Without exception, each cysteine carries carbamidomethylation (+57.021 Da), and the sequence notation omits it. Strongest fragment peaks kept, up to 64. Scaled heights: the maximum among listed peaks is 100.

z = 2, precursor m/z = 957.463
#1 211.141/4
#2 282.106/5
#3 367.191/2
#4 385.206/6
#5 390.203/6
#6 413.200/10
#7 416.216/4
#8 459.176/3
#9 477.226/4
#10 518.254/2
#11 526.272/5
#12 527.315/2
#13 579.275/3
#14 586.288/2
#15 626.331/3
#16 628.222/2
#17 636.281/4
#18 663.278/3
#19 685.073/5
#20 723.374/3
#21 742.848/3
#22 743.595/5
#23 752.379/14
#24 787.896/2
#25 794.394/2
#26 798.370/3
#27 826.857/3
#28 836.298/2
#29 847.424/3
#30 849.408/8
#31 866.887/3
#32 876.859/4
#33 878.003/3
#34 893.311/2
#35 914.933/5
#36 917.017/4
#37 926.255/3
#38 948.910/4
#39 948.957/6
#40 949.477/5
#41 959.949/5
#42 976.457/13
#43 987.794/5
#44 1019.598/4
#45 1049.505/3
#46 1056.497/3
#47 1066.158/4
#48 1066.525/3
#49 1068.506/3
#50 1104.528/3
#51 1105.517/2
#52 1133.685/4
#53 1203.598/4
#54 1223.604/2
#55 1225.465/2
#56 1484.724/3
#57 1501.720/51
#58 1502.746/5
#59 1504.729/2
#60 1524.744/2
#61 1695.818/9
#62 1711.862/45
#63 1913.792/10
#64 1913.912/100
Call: DSPLPSNVQQGSNISNEK
Probability correct: 90%
Modified residues: none
Elemental formula: C78H128N24O32
Calculated mass: 1912.9126 Da
Matched intensity: 61%
Protein match: TBC1 domain family member 8B (Tbc1d8b, A3KGB4)
Precursor neutral mass: 1912.911 Da
Residues whose order the peaks leave open: D1-S2, P3-L4, P5-N7, G11-I14, N16-K18
Matched peaks: 390.203 (y3), 477.226 (y4), 976.457 (y9), 1104.528 (y10), 1203.598 (y11), 1501.720 (y14), 1711.862 (y16), 413.200 (b4), 1066.525 (b10), 1524.744 (b15), 1484.724 (y14-NH3), 742.848 (y14-NH3++), 847.424 (y16-H2O++), 282.106 (b3-H2O), 579.275 (b6-H2O), 1049.505 (b10-NH3), 1105.517 (b11-H2O), 385.206 (a4), 948.957 (precursor-NH3++), 1913.912 (precursor)

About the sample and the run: The sample analysed here came from Mus musculus. Conditions of this sample: material: sperm from caudal epididymis; time: 8 weeks old; multiplexed genotypes: Tmem232 knockout and wild type. Cleaved with trypsin. The instrument was timsTOF Pro. The peak lists were processed by MaxQuant, which moves fragments of known charge to their 1+ m/z.